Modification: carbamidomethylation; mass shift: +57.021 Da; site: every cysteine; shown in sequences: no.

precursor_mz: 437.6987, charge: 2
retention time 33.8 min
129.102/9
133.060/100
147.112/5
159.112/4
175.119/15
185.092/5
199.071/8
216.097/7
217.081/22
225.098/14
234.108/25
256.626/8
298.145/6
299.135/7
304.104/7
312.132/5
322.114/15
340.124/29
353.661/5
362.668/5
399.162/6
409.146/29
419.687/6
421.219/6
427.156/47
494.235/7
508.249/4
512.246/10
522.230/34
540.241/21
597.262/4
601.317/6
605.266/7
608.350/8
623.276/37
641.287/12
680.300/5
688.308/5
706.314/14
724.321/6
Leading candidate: DSHSLTTN 99%
PTMs: none
Formula: C34H55N11O16
Theoretical neutral mass: 873.3828 Da
Mass error: +0.0 ppm
Intensity explained: 74%
Protein match: Fibrinogen alpha chain (FGA, P02671)
Protein positions: 101-108
Measured neutral mass: 873.383 Da
Ion assignments:
m/z 133.060: y1
m/z 216.097: y2-H2O
m/z 217.081: y2-NH3
m/z 225.098: int(SH)
m/z 234.108: y2
m/z 312.132: a3
m/z 322.114: b3-H2O
m/z 340.124: b3
m/z 362.668: b7-H2O++
m/z 399.162: a4
m/z 409.146: b4-H2O
m/z 427.156: b4
m/z 512.246: a5
m/z 522.230: b5-H2O
m/z 540.241: b5
m/z 623.276: b6-H2O
m/z 641.287: b6
m/z 724.321: b7-H2O

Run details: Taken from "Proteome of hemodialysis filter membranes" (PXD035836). This one is from Homo sapiens. Sample details: material: hemodialysis membrane eluate; clinical group: end stage renal disease; treatment: hemodialysis; extract: chaotropic buffer elution; method: Orbitrap Fusion Lumos. Digested with trypsin. Frag. method: HCD.